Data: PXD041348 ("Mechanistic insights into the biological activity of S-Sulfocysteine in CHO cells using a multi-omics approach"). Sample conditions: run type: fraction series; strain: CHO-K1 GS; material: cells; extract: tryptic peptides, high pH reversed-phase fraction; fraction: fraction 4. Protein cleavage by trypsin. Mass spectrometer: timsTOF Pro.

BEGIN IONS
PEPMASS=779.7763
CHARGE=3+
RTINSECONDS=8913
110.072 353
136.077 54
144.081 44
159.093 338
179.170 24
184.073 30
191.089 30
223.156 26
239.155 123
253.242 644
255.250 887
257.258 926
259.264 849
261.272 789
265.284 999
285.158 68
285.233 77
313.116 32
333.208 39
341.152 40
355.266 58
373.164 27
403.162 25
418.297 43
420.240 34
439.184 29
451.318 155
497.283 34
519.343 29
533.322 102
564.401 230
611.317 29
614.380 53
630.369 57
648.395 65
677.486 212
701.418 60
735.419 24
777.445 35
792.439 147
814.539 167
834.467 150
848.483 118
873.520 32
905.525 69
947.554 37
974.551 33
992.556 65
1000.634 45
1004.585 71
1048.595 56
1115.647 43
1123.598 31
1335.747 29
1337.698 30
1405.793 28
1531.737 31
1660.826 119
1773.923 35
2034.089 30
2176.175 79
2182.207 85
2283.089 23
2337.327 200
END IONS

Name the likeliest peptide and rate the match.
(+304.21)-LTESGLSMVDWHLIK(+304.21)
Confidence: very strong
Alternatives: none close

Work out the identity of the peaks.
{"110.07": "Imm-H", "159.09": "Imm-W", "418.30": "b1", "451.32": "y1", "519.34": "b2", "564.40": "y2", "630.37": "b3-H2O", "648.40": "b3", "677.49": "y3", "735.42": "b4", "792.44": "b5", "814.54": "y4", "905.53": "b6", "974.55": "b7-H2O", "992.56": "b7", "1000.63": "y5", "1115.65": "y6", "1123.60": "b8", "1337.70": "b10", "1660.83": "b12", "1773.92": "b13"}

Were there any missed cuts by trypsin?
Missed cleavages: none.

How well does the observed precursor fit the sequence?
m/z calculated: 779.7759. Resulting error: +0.5 ppm.

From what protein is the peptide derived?
Cytochrome c oxidase assembly protein 15 (LOC100751499, G3IBW2), residues 95 to 109; it is shared, with other genes numbering 1.